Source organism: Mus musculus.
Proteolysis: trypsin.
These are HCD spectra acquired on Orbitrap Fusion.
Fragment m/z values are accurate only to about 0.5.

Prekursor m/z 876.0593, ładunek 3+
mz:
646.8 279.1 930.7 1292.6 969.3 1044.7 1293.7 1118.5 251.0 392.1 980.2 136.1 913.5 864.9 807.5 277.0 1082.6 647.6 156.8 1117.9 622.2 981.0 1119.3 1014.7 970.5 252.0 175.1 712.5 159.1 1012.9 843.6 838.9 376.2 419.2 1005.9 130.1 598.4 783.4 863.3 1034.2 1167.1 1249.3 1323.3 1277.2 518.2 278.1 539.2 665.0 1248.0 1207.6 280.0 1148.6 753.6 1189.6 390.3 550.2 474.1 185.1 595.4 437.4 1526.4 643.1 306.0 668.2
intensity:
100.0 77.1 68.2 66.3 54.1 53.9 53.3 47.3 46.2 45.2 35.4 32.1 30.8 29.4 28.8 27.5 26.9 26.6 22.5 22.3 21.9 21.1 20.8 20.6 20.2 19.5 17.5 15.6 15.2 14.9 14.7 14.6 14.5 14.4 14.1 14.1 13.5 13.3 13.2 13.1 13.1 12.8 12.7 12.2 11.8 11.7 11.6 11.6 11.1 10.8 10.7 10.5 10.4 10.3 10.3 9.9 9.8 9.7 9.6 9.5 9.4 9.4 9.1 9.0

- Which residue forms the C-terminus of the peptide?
  Residue: arginine (R).

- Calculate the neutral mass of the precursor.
  The neutral mass is 2625.156 Da, from (m/z − 1.00728) × 3.

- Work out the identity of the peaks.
  y1 at 175.1, y3 at 419.2, y4 at 518.2, y6 at 783.4, y8 at 969.3, y9 at 1082.6, y10 2+ at 598.4, y11 at 1292.6, y11 2+ at 646.8, y12 2+ at 712.5, y14 2+ at 807.5, y15 2+ at 864.9, y16 2+ at 930.7, y17 2+ at 980.2, y18 2+ at 1044.7, y19 2+ at 1117.9, b2 at 279.1, b3 at 392.1, b4 at 539.2, b16-H2O 2+ at 913.5, a2 at 251.0, b5 or b11 2+ at 668.2, immonium Y at 136.1, y8 13C at 970.5, y11 13C at 1293.7

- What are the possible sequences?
  DYIFEVMDCSMPLIGEHQVEDR
Estimated probability: 0.99
Competing matches: none found

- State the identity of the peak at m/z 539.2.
  The peak at m/z 539.2 belongs to b4, i.e. the first 4 residues (DYIF), charge 1+.